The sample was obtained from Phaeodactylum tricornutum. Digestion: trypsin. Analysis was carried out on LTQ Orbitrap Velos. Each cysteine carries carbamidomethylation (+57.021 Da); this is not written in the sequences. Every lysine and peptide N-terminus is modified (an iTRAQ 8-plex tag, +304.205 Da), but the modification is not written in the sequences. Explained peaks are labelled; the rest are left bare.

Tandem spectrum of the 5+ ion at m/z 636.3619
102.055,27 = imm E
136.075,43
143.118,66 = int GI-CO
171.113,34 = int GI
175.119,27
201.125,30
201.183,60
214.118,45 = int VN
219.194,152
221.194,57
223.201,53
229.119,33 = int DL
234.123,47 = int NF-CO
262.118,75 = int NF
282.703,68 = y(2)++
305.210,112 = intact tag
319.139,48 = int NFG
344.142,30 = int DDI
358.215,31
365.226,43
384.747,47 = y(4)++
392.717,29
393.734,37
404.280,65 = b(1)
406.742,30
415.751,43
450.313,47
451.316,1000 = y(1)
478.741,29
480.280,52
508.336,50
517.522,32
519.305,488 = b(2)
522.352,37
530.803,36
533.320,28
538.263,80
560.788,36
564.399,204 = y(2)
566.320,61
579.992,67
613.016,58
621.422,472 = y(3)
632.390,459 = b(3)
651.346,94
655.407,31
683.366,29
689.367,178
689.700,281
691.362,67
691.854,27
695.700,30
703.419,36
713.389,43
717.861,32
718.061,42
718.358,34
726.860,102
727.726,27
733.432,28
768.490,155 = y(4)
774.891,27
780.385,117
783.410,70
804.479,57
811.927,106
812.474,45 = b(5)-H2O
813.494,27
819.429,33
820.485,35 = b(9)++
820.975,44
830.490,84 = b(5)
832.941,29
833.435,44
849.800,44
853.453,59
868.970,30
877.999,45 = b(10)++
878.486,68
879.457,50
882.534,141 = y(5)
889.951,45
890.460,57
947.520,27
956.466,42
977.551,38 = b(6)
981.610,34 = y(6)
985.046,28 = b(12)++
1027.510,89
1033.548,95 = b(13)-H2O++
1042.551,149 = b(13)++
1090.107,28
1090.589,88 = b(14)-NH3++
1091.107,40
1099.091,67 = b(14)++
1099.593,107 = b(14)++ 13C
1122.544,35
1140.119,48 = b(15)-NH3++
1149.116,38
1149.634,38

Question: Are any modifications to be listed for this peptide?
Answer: No, there is none to report.

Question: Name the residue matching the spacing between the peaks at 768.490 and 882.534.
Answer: The gap is 114.044, which matches asparagine (N), residue mass 114.043.

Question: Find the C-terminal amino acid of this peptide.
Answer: K = lysine.

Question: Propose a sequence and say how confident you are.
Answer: VDLPTFTEKDVDDIVNFGIK - 99%

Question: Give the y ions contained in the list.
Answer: y1, y2, y3, y4, y5 and y6.

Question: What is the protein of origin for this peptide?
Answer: Pyruvate kinase (PK3, Q2TSW8), residues 197 to 216.